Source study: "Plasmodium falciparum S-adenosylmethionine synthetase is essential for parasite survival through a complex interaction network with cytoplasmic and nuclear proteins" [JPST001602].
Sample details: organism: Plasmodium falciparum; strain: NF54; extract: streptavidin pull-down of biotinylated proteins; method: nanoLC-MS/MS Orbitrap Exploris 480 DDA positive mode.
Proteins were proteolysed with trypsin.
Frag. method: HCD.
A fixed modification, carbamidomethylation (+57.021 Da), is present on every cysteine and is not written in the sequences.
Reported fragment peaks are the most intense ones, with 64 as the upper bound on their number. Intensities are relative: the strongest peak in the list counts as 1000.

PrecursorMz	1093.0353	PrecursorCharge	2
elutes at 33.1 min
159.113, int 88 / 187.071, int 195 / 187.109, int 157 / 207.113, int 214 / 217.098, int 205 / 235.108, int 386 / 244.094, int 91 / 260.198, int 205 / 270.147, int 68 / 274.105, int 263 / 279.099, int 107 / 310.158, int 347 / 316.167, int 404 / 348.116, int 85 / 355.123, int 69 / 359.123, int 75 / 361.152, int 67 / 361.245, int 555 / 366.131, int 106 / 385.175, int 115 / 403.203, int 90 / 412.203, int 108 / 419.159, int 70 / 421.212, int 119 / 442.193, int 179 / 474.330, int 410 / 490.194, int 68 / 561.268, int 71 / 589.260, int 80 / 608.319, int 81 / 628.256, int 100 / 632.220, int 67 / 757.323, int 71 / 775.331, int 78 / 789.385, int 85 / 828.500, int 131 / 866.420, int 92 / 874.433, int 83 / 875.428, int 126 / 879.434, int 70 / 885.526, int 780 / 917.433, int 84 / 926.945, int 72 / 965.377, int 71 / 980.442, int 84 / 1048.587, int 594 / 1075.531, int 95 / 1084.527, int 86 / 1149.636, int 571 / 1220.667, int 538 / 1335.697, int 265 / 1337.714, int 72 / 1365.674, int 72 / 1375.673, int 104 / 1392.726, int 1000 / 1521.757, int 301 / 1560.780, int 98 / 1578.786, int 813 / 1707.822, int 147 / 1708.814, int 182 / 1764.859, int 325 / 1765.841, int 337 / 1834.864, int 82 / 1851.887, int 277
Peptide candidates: {"FSVSGEGEGDATYGK[+226.0776]LTLK": 0.90}
Elemental formula: C96H149N23O33S
Monoisotopic mass: 2184.0409 Da
Explained intensity: 77%
Cleavages seen: 16 of 18
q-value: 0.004
Residues the ladder does not order: F1-S2, L18-K19
What each peak is:
260.20	y2
361.25	y3
474.33	y4
828.50	y5
885.53	y6
1048.59	y7
1149.64	y8
1220.67	y9
1335.70	y10
1392.73	y11
1521.76	y12
1578.79	y13
1707.82	y14
1764.86	y15
1851.89	y16
235.11	b2
421.21	b4
965.38	b10
1560.78	y13-18
1834.86	y16-17
917.43	y16-18^2
217.10	b2-18
316.17	b3-18
403.20	b4-18
589.26	b6-18
775.33	b8-18
207.11	a2
1084.53	parent-17^2
159.11	SV-28 internal
187.07	GE internal
187.11	SV internal
244.09	GEG internal
274.11	SGE internal
359.12	GEGD internal
412.20	GK[+226.0776] internal
1708.81	y14+i